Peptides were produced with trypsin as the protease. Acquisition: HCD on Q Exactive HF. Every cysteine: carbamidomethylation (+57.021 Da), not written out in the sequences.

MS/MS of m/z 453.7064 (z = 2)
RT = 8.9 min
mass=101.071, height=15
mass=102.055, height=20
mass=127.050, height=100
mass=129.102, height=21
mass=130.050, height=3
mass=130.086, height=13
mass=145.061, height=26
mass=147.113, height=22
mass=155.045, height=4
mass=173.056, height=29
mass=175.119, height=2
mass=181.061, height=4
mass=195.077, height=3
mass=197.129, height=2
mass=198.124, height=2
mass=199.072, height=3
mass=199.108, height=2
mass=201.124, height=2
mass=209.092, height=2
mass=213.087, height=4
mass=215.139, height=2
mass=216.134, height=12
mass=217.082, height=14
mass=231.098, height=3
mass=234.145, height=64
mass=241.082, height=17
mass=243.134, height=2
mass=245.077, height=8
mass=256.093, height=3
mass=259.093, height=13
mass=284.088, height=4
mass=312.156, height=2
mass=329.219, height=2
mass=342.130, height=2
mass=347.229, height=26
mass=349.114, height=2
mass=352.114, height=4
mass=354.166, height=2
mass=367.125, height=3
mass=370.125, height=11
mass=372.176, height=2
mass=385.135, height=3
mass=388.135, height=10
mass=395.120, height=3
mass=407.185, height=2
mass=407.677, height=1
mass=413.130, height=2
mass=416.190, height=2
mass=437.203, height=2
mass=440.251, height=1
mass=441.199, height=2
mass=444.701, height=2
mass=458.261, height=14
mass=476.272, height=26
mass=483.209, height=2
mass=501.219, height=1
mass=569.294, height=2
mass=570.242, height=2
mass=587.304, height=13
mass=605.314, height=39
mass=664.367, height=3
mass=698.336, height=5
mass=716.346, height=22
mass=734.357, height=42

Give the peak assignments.
102.06 = Imm-E | 129.10 = y(1)-H2O | 130.09 = y(1)-NH3 | 145.06 = a(2) | 147.11 = y(1) | 155.05 = b(2)-H2O | 173.06 = b(2) | 201.12 = int LS | 215.14 = int EL-CO | 216.13 = y(2)-H2O | 217.08 = int DE-CO | 231.10 = int EE-CO | 234.15 = y(2) | 241.08 = int EE-H2O | 243.13 = int EL | 245.08 = int DE | 259.09 = int EE | 284.09 = b(3)-H2O | 329.22 = y(3)-H2O | 347.23 = y(3) | 354.17 = int EEL-H2O | 370.13 = int EEE-H2O | 372.18 = int EEL | 388.14 = int EEE | 413.13 = b(4)-H2O | 416.19 = y(7)-H2O^2 | 444.70 = precursor-H2O^2 | 458.26 = y(4)-H2O | 476.27 = y(4) | 501.22 = int EEEL | 587.30 = y(5)-H2O | 605.31 = y(5) | 716.35 = y(6)-H2O | 734.36 = y(6)

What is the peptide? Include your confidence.
- GDEEELSK (confidence 0.99)

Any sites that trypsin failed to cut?
No.

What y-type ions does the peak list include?
y1, y2, y3, y4, y5 and y6.

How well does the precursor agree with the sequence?
The error is +0.5 ppm, given a calculated m/z of 453.7062.